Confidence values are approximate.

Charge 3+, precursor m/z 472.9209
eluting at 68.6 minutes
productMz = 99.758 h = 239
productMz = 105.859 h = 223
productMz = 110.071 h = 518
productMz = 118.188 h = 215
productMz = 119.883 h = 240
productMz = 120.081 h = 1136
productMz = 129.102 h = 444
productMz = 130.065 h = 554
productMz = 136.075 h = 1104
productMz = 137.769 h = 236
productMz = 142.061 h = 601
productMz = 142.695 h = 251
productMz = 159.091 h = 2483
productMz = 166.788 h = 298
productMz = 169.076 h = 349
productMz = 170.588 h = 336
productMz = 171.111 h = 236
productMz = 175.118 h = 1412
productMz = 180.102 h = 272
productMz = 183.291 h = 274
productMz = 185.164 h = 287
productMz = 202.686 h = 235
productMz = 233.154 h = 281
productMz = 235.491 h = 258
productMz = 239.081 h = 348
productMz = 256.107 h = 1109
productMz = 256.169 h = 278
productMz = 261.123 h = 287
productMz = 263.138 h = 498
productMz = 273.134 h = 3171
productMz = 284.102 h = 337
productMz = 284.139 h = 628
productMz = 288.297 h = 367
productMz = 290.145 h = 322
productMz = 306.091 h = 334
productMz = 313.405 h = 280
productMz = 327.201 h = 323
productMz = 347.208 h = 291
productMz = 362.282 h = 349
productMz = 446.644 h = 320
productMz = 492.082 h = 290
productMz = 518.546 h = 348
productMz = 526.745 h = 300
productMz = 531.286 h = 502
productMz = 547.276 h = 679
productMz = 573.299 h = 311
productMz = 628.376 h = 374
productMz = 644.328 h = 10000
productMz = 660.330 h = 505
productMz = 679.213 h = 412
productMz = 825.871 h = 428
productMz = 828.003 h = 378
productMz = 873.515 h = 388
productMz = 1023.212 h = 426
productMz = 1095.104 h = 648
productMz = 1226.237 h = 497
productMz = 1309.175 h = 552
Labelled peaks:
y1 175.118
y2 290.145
b3 327.201
y5 531.286
y6 660.330
Rank 1: VNIIM[Oxidation]VAEGAIDR (very likely)
Mods: oxidation on M5; Molecular formula: C60H105N17O20S; Error: -2.4 ppm; Intensity explained: 8%

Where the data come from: The sample was taken from Schistosoma mansoni. Sample conditions: material: esophageal fragment of adult worm; time: adult, 45 days after mouse infection. Proteins were cut into peptides with trypsin. Spectrometer: Q Exactive HF.